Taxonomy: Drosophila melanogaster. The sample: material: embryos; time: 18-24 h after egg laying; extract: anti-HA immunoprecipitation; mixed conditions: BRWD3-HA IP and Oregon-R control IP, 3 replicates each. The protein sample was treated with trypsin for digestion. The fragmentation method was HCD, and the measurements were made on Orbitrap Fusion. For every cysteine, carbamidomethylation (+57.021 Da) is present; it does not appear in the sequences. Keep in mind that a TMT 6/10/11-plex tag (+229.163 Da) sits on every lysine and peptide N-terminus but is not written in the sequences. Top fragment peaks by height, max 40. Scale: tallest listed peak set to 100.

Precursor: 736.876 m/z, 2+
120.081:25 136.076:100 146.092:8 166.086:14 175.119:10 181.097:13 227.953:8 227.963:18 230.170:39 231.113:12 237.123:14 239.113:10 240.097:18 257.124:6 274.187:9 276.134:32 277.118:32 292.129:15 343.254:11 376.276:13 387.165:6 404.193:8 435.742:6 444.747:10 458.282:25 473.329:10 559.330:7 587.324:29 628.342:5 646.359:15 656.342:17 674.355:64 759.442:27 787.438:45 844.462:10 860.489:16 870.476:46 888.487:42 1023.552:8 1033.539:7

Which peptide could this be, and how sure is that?
LDESLTYQQF, 99%

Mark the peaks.
y1 = 166.086, b1 = 343.254, b2 = 458.282, b3 = 587.324, b4 = 674.355, b5 = 787.438, b6 = 888.487, y2-H2O = 276.134, y2-NH3 = 277.118, y3-H2O = 404.193, b4-H2O = 656.342, b6-H2O = 870.476, b7-H2O = 1033.539, a3 = 559.330, a4 = 646.359, a5 = 759.442, a6 = 860.489, internal-QQ = 257.124, internal-YQ = 292.129, imm F = 120.081, imm Y = 136.076, whole tag = 230.170

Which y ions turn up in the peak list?
y1.

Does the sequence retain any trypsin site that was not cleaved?
Zero.

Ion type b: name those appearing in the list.
b1, b2, b3, b4, b5 and b6.

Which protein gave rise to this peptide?
Spectrin alpha chain (alpha-Spec, P13395), residues 1814 to 1823.